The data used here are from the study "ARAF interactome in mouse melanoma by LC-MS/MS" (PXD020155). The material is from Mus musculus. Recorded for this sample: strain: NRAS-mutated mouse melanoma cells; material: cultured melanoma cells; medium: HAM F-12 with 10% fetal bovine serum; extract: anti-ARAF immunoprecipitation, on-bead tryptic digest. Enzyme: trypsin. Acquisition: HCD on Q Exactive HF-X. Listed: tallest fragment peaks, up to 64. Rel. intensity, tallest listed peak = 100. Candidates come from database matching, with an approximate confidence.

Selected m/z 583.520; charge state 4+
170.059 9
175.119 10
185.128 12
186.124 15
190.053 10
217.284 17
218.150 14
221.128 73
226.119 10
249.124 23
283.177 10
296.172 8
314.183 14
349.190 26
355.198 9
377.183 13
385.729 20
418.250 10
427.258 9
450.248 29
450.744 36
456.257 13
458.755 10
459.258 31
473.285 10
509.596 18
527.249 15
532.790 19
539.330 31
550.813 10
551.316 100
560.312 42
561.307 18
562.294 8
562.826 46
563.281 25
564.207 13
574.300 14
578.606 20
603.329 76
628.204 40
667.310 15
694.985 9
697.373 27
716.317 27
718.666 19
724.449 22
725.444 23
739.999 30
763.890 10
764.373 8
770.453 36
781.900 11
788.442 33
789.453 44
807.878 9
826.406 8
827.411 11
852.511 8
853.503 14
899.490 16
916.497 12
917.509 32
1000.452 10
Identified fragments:
- 175.119: y1
- 473.285: y4
- 560.312: y5
- 697.373: y6
- 349.190: y6 2+
- 763.890: y13 2+
- 509.596: y13 3+
- 1000.452: y17 2+
- 667.310: y17 3+
- 716.317: y18 3+
- 739.999: y19 3+
- 185.128: b2
- 456.257: y4-NH3
Call: IAM[Oxidation]ENDDGRTEEEKHSAVQR, probability 90%
Elemental formula: C92H151N31O38S
Calculated mass: 2330.0557 Da
Backbone bonds with an ion: 8 of 19
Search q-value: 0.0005
From protein: Ataxin-2-like protein (Atxn2l, Q7TQH0)
Position in protein: 311-330
Protein's organism: Mus musculus
Likely co-fragmented peptide: TFQGKPIM[Oxidation]AR [z=2] - b2 249.124, b3 377.183, y5 603.329, y7 788.442, y8 916.497